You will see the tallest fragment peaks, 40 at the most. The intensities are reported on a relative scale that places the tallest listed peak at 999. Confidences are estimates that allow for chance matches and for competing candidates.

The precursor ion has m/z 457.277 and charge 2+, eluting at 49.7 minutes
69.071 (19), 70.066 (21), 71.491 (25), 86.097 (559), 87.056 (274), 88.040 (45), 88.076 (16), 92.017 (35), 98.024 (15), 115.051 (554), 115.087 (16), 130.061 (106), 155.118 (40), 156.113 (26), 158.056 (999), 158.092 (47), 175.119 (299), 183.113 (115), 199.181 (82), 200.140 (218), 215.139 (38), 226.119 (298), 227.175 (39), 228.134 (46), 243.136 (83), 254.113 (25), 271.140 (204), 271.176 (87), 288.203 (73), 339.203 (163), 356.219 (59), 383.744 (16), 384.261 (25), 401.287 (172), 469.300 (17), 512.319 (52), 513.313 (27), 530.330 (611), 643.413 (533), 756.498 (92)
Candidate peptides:
1. [Carbamyl]-NIIELLR (high, 90%)
Modifications: carbamylation on the N-terminus; Molecular formula: C40H72N12O12; Cleavages seen: 6 of 6
Peak assignments:
69.071 19 ?
70.066 21 ?
71.491 25 ?
86.097 559 immonium L/I
87.056 274 immonium N
88.040 45 ?
88.076 16 ?
92.017 35 ?
98.024 15 ?
115.051 554 ?
115.087 16 ?
130.061 106 a1
155.118 40 ?
156.113 26 ?
158.056 999 b1
158.092 47 y1-17
175.119 299 y1
183.113 115 ?
199.181 82 int(II-28)
200.140 218 ?
215.139 38 int(IE-28)
226.119 298 ?
227.175 39 int(II)
228.134 46 ?
243.136 83 int(IE)
254.113 25 b2-17
271.140 204 b2
271.176 87 y2-17
288.203 73 y2
339.203 163 ?
356.219 59 int(IIE)
383.744 16 ?
384.261 25 y3-17
401.287 172 y3
469.300 17 int(IIEL)
512.319 52 y4-18
513.313 27 ?
530.330 611 y4
643.413 533 y5
756.498 92 y6

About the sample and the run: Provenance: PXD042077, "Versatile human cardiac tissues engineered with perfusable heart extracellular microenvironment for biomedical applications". The sample was prepared from Sus scrofa domesticus. Sample details: material: decellularized heart extracellular matrix hydrogel. The proteins were cleaved with trypsin. Fragmentation was carried out by HCD, with Q Exactive HF as the instrument.